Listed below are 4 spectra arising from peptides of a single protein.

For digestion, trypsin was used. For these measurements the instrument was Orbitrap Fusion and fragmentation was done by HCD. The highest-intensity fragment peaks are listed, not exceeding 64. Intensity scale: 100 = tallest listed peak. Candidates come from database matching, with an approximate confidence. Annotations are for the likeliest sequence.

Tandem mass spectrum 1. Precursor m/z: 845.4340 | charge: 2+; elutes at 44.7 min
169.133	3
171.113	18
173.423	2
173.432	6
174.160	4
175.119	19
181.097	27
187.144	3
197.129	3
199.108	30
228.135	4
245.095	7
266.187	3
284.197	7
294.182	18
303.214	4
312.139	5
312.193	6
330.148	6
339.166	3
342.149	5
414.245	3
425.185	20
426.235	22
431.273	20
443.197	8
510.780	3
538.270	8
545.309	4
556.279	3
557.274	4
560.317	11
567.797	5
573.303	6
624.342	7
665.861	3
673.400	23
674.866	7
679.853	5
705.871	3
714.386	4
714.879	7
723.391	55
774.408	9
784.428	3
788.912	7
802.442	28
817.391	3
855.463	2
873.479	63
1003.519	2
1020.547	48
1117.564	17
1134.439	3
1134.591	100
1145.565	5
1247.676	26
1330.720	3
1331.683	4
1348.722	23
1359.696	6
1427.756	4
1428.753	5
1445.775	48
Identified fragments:
PT-CO internal: 171.113
y1: 175.119
PT-H2O internal: 181.097
PT internal: 199.108
IN internal: 228.135
b2: 245.095
PTI-H2O internal: 294.182
y2: 303.214
MPT-H2O internal: 312.139
PTI internal: 312.193
MPT internal: 330.148
b3: 342.149
y4-NH3: 414.245
b4-H2O: 425.185
PTIN internal: 426.235
y4: 431.273
b4: 443.197
y9 2+: 510.780
b5-H2O: 538.270
b5: 556.279
y5: 560.317
y10 2+: 567.797
PTINF internal: 573.303
y11 2+: 624.342
y12-H2O 2+: 665.861
y6: 673.400
y12 2+: 674.866
y13-H2O 2+: 714.386
y13-NH3 2+: 714.879
y13 2+: 723.391
y7-H2O: 784.428
y14 2+: 788.912
y7: 802.442
b7: 817.391
y8-H2O: 855.463
y8: 873.479
y9-NH3: 1003.519
y9: 1020.547
y10-NH3: 1117.564
y10: 1134.591
y11: 1247.676
y12-H2O: 1330.720
y12: 1348.722
y13-H2O: 1427.756
y13-NH3: 1428.753
y13: 1445.775
Candidate: (+42.01)-AMPTINFAELEGAKR [high]

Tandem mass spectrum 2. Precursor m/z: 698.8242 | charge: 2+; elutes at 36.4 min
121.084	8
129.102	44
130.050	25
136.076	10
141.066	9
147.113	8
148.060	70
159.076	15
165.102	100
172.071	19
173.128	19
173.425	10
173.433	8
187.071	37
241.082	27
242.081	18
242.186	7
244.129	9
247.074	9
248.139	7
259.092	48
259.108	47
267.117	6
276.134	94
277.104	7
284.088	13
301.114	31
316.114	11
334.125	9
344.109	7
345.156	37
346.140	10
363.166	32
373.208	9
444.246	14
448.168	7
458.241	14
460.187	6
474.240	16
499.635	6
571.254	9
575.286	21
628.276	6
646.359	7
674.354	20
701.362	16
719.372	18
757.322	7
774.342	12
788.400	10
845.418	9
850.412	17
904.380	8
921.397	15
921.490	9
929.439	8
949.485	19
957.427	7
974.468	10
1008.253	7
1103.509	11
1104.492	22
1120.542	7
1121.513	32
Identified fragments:
y1-H2O: 130.050
y1: 148.060
GE-CO internal: 159.076
NG internal: 172.071
GE internal: 187.071
IK internal: 242.186
KD internal: 244.129
DM internal: 247.074
a2: 248.139
y2-H2O: 259.092
b2-NH3: 259.108
b2: 276.134
y2: 277.104
NGE internal: 301.114
y3-H2O: 316.114
y3: 334.125
b3-H2O: 345.156
b3-NH3: 346.140
b3: 363.166
SIKD internal: 444.246
y4: 448.168
b4-H2O: 458.241
DMVN internal: 460.187
KDMV internal: 474.240
b6-H2O: 701.362
b6: 719.372
b7: 850.412
y8: 921.397
a8: 921.490
b8: 949.485
b10-NH3: 1103.509
y10-NH3: 1104.492
b10: 1120.542
y10: 1121.513
Candidate: FQSIKDMVNGEE [high]

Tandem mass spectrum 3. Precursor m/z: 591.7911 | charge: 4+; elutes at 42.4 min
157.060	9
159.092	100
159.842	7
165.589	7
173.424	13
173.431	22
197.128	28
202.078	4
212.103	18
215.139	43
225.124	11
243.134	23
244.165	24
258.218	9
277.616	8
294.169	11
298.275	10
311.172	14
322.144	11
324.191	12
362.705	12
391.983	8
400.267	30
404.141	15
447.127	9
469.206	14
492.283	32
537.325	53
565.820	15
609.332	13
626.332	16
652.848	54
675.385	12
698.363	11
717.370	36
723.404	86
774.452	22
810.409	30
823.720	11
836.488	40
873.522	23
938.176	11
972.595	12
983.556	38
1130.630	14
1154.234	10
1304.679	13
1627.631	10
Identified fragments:
immonium W: 159.092
a2: 215.139
b2-H2O: 225.124
b2: 243.134
y2: 244.165
HR internal: 294.169
b3-H2O: 324.191
y3: 400.267
SNSD internal: 404.141
SSFF internal: 469.206
y7 2+: 492.283
y4: 537.325
y8 2+: 565.820
y9 2+: 609.332
y10 2+: 652.848
y11 2+: 717.370
y5: 723.404
y12 2+: 810.409
y6: 836.488
y7: 983.556
y8: 1130.630
y10: 1304.679
Candidate: EIVSNSDWESSFFIWHRPK [high]

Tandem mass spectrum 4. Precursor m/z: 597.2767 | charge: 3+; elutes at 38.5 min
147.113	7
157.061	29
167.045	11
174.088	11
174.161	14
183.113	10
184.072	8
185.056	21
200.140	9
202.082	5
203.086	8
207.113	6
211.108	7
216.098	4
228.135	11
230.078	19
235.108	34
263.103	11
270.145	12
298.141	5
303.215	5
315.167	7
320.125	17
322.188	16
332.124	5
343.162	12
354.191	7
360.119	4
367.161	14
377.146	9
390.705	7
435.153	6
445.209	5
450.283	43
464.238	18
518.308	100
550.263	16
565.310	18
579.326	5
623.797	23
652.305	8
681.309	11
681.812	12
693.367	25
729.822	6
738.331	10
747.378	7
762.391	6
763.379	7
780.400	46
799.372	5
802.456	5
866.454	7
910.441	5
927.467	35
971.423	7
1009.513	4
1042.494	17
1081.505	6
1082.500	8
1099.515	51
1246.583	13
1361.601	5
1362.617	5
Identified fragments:
y1: 147.113
a2: 174.088
b2-H2O: 184.072
b2-NH3: 185.056
NL-CO internal: 200.140
b2: 202.082
FS-CO internal: 207.113
SQ internal: 216.098
NL internal: 228.135
ND internal: 230.078
FS internal: 235.108
DF internal: 263.103
b3-NH3: 298.141
y2: 303.215
b3: 315.167
DFG internal: 320.125
LND internal: 343.162
NDF internal: 377.146
y6 2+: 390.705
DFGD internal: 435.153
y3: 450.283
y7 2+: 464.238
y9 2+: 550.263
y4: 565.310
y10 2+: 623.797
y11 2+: 681.309
y11 2+ 13C: 681.812
y5: 693.367
y12-NH3 2+: 729.822
y12 2+: 738.331
y6-H2O: 762.391
y6-NH3: 763.379
y6: 780.400
y7-NH3: 910.441
y7: 927.467
y8: 1042.494
y9-H2O: 1081.505
y9-NH3: 1082.500
y9: 1099.515
y10: 1246.583
y11: 1361.601
Candidate: SNLNDFGDFSQDFRK [high]

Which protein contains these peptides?
aminocyclopropanecarboxylate oxidase (BVRB_008110, A0A0J8B2W2, Beta vulgaris).

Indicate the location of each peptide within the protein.
AMPTINFAELEGAKR (2-16), EIVSNSDWESSFFIWHRPK (78-96), SNLNDFGDFSQDFRK (97-111), FQSIKDMVNGEE (292-303).

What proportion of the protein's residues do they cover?
Coverage by residue: 61 of 303 (20%).